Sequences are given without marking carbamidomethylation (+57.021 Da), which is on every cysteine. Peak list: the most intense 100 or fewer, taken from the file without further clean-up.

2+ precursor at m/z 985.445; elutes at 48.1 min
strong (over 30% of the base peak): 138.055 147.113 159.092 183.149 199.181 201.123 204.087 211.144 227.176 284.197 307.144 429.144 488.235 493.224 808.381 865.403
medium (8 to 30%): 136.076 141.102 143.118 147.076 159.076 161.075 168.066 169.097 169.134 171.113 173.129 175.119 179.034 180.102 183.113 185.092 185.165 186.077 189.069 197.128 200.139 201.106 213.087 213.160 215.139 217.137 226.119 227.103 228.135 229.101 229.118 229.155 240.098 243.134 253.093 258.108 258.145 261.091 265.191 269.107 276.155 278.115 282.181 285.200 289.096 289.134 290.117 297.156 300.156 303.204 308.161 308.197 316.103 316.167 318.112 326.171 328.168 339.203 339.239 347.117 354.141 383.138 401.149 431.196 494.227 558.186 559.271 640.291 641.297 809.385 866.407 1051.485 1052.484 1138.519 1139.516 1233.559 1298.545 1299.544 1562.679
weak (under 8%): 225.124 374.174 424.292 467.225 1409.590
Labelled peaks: 147.11 = y1; 159.09 = imm(W); 199.18 = a2; 226.12 = int. GPA; 227.18 = b2; 284.20 = b3; 285.20 = b3 iso1; 289.13 = y2-H2O; 290.12 = y2-NH3; 307.14 = y2; 316.17 = int. PAF; 318.11 = int. GME; 431.20 = int. LGME; 493.22 = y3; 494.23 = y3 iso1; 640.29 = y4; 641.30 = y4 iso1; 808.38 = y6; 809.39 = y6 iso1; 865.40 = y7; 866.41 = y7 iso1; 1051.49 = y8; 1052.48 = y8 iso1; 1138.52 = y9; 1139.52 = y9 iso1; 1298.55 = y10; 1299.54 = y10 iso1
Peptide call: LLGMEQCSWGPAFWCK (firm, 99%)
Modifications: only the fixed ones; Intensity explained: 37%; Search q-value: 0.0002; Observed mass: 1968.875 Da; Order not fixed by the main ion series: M4-Q6, P11-A12

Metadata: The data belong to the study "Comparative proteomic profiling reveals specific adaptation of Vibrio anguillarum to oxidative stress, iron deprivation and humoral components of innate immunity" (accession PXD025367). Conditions of this sample: organism: Vibrio anguillarum. Proteins were proteolysed with trypsin. The peptide ions were fragmented by HCD; the mass spectrometer was Q Exactive.